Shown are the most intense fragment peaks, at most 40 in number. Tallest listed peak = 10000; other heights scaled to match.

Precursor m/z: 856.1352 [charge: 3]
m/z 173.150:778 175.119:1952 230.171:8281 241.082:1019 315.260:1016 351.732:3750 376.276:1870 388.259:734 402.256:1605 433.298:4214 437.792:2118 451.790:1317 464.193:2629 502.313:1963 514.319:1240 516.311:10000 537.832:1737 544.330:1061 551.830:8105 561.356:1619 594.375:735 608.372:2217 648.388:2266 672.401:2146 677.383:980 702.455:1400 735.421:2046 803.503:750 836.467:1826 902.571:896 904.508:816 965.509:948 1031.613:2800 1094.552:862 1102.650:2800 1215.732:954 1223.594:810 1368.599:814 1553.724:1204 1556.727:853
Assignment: (tmt)-K(tmt)DTVEAIQEEETSSQGK(tmt)
Estimated probability: 99%
Other candidates: none
Formula: C100[13C]12H187N24[15N]3O40 | Monoisotopic mass: 2565.3742 Da | Explained intensity: 76% | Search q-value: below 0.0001 | Protein's organism: Mus musculus | Stretches of unproven order: K1-D2
Assigned peaks:
whole tag: 230.171
b2^2: 351.732
y1: 376.276
b3^2: 402.256
y2: 433.298
b4^2: 451.790
b5^2: 516.311
y3-NH3: 544.330
b6^2: 551.830
y3: 561.356
b7^2: 608.372
y4: 648.388
b8^2: 672.401
b2: 702.455
y5: 735.421
b3: 803.503
y6: 836.467
b4: 902.571
y7: 965.509
b5: 1031.613
y8: 1094.552
b6: 1102.650
b7: 1215.732
y9: 1223.594

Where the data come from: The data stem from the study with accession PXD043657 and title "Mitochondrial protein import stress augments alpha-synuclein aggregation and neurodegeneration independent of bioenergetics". The sample was sourced from Mus musculus. The sample: material: spinal cord, Triton X-100 insoluble fraction; extract: 0.5% Triton X-100 insoluble fraction. Digest: trypsin. Acquisition was done on Orbitrap Fusion Lumos.